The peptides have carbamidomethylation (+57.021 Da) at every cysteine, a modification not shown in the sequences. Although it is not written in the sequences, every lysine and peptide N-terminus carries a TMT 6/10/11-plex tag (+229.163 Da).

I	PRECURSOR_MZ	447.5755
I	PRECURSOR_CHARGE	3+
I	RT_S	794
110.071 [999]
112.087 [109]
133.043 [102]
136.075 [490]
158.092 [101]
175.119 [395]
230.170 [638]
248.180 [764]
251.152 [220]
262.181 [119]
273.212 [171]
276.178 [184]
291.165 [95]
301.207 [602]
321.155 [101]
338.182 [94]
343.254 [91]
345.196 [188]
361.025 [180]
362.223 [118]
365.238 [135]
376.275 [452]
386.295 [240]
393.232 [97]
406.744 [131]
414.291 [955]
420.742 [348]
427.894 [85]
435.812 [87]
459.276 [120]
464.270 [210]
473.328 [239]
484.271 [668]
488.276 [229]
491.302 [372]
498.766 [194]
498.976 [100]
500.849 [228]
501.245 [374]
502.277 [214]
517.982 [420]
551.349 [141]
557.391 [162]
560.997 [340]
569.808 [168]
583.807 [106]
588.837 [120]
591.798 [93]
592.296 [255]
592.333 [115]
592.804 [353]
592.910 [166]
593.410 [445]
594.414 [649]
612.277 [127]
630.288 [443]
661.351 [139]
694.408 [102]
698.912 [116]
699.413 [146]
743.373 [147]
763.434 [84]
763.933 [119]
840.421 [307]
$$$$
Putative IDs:
#1 DRPLEYYR - 0.99
PTMs: only the fixed ones
Matched intensity: 33%
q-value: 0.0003
Source protein: Pseudouridine synthase RsuA/RluA-like domain-containing protein (CTHT_0046360, G0S9L9)
Location: 136-143
Organism: Chaetomium thermophilum
Stretches of unproven order: none
Ions assigned: y1+ 175.119, y2+ 338.182, y3+ 501.245, y4+ 630.288, y5+ 743.373, y6+ 840.421, y7++ 498.766, b1+ 345.196, b2++ 251.152, b5++ 420.742, b6++ 502.277, b7++ 583.807, y1-NH3+ 158.092, y2-NH3+ 321.155, y4-H2O+ 612.277, b2-NH3+ 484.271, b3-NH3++ 291.165, b4-NH3+ 694.408, imm R-NH3 112.087, imm Y 136.075, whole tag 230.170

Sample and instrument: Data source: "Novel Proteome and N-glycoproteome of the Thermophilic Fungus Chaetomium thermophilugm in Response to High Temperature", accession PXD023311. Sample origin: Thermochaetoides thermophila. The sample: strain: CGMCC 3.17990; material: mycelium; medium: CCM medium; time: 3 days growth; temperature: 30, 50 and 55 °C mixed in one TMT set; fraction: 17. Proteins were subjected to digestion with trypsin. Data were collected with HCD fragmentation on Q Exactive Plus.